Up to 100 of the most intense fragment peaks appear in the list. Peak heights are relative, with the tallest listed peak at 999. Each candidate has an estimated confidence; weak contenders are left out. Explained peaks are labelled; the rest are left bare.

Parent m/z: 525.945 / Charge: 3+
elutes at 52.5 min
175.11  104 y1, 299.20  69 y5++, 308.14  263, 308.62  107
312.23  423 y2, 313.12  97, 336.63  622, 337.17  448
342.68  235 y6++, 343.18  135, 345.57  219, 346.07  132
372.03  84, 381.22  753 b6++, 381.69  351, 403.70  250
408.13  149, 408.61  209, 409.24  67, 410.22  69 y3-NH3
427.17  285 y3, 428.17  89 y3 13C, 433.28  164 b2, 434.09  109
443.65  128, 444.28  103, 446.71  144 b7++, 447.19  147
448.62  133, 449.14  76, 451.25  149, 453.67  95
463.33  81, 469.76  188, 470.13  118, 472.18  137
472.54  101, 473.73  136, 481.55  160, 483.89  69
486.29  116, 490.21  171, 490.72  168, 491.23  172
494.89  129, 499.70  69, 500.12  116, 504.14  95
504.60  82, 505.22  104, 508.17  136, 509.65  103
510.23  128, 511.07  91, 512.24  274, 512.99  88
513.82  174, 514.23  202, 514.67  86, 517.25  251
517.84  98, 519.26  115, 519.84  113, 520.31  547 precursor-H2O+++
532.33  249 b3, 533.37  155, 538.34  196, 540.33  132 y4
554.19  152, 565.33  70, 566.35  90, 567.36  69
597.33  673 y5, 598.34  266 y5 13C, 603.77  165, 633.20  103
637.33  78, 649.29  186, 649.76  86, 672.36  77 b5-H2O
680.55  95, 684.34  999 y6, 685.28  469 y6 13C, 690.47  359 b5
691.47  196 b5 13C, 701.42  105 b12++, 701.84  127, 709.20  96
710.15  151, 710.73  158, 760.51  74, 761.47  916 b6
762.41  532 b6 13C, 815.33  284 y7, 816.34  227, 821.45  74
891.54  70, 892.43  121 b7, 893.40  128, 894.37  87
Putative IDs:
1) [TMTpro]-GAVTGAMSGIDHR (confidence 99%)
Chemical formula: C59[13C]7H111N19[15N]2O21S; Calculated monoisotopic mass: 1574.8160 Da; Intensity explained: 43%; Backbone bonds with an ion: 10 of 12; Source protein: Putative cytochrome P450 (KY5_1426c, A0A291Q4Q3); Location: 131-143; Taxon: Streptomyces formicae; Observed mass: 1574.813 Da

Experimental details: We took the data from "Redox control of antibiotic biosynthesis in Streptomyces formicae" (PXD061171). The sample under study is from Streptomyces formicae. The protein sample was treated with trypsin for digestion. Fragmentation by CID; spectra measured on Orbitrap Eclipse. Fragment masses are of low resolution, good to about 0.5 m/z.